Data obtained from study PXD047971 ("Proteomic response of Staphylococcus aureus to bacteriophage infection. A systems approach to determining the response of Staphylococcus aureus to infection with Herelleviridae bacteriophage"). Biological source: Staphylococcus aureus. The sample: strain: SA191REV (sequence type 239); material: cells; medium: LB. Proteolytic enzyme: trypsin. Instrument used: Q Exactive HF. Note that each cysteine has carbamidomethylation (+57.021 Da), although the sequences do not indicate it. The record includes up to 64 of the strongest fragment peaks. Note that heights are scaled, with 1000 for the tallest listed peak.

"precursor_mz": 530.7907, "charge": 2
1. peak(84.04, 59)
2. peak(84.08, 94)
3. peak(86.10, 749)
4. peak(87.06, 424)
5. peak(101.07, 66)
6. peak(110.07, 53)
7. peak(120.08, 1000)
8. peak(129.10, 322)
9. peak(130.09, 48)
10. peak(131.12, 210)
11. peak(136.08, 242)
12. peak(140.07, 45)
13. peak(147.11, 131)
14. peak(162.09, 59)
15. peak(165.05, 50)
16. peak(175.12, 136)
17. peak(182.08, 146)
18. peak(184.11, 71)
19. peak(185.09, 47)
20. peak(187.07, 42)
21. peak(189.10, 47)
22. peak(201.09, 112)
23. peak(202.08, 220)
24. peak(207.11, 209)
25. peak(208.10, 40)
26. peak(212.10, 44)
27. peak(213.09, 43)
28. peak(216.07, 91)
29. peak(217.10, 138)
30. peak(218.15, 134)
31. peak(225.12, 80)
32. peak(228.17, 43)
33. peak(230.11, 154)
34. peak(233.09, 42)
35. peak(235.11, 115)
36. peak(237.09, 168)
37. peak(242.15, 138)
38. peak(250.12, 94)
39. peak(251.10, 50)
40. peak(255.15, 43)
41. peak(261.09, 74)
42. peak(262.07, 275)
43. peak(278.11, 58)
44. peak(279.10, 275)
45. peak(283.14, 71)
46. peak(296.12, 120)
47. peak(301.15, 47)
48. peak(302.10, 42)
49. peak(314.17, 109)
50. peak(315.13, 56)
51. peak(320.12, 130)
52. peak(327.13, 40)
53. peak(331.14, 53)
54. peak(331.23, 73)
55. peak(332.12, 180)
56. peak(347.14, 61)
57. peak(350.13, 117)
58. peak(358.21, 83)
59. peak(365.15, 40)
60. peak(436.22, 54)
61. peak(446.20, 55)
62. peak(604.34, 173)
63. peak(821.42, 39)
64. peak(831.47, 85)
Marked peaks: 175.12 (y1); 604.34 (y6); 831.47 (y9); 230.11 (b2); 212.10 (b2-H2O); 213.09 (b2-NH3); 327.13 (b4-NH3); 101.07 (a1); 84.04 (Q-NH3 immonium); 86.10 (L/I immonium)
First choice: QTGGIGTVATR
Confidence: 0.90
Chemical formula: C43H77N15O16 | Backbone bonds with an ion: 3 of 10 | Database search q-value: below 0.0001 | Protein: DNA topoisomerase 3 (topB, Q99S17) | Location: 495-505 | Residues whose order the peaks leave open: Q1-T2, G3-I5, G6-T10